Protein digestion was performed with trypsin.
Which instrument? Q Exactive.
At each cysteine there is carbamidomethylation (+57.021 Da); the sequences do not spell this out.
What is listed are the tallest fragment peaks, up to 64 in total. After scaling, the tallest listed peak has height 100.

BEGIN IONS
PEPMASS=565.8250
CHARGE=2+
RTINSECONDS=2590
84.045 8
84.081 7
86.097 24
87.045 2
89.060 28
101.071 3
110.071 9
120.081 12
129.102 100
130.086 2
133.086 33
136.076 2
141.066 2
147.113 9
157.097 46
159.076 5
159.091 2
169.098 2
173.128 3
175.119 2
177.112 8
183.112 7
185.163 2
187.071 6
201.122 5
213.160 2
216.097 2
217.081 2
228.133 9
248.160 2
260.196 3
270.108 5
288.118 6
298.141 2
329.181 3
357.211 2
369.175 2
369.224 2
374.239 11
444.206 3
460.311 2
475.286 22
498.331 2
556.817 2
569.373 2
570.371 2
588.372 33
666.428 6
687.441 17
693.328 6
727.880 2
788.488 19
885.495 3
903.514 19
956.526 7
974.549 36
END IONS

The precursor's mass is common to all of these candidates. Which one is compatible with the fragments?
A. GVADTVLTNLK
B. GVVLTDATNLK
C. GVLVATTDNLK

A. b and y ions that find a matching peak: 12 for A, 6 for B and 5 for C.

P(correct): 99%
Explained peaks: y_1 = 147.113; y_2 = 260.196; y_3 = 374.239; y_4 = 475.286; y_5 = 588.372; y_6 = 687.441; y_7 = 788.488; y_8 = 903.514; y_9 = 974.549; b_2 = 157.097; b_3 = 228.133; b_5 = 444.206; y_1-17 = 130.086; y_3-17 = 357.211; y_8-18 = 885.495; a_2 = 129.102; parent-18(2+) = 556.817; internal AD-28 = 159.076; internal TV-28 = 173.128; internal TV-18 = 183.112; internal VL-28 = 185.163; internal AD = 187.071; internal TV = 201.122; internal VL = 213.160; internal TN = 216.097; internal DT = 217.081; internal ADT-18 = 270.108; internal ADT = 288.118; internal LTN = 329.181; imm K-17 = 84.081; imm L/I = 86.097